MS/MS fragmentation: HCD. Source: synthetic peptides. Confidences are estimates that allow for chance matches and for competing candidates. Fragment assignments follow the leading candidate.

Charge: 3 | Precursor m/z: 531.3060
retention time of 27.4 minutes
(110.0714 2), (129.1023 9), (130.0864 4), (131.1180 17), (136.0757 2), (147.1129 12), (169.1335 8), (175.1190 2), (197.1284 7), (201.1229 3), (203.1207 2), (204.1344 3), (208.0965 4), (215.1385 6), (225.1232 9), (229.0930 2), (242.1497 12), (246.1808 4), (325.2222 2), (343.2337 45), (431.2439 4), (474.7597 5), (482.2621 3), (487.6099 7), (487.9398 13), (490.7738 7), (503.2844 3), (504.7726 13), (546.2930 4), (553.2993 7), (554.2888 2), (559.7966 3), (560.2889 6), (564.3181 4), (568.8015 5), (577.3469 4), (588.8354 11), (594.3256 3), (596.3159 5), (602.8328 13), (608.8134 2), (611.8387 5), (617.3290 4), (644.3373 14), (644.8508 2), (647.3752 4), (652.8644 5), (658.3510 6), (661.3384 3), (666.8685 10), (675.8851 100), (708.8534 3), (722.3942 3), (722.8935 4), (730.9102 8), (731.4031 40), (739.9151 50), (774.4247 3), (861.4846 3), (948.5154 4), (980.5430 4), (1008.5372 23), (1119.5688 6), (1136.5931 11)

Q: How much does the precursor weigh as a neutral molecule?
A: That works out to 1590.896 Da: (m/z − 1.00728) × 3.

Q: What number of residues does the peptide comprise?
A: Its length is 14 residues.

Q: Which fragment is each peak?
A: [(147.11, "y1+ +K"), (246.18, "y2+ +V"), (343.23, "y3+ +P"), (577.35, "y5+ +PH"), (647.38, "y11++"), (675.89, "y12++ +G"), (739.92, "y13++ +Q"), (242.15, "b2+ +IQ"), (129.10, "y1-H2O+"), (130.09, "y1-NH3+"), (325.22, "y3-H2O+"), (731.40, "y13-NH3++"), (225.12, "b2-NH3+"), (169.13, "internal PV-CO"), (197.13, "internal PV"), (229.09, "internal GGN"), (110.07, "H immonium"), (136.08, "Y immonium")]

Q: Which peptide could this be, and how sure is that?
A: IQGGNIYRLPHPVK, 0.99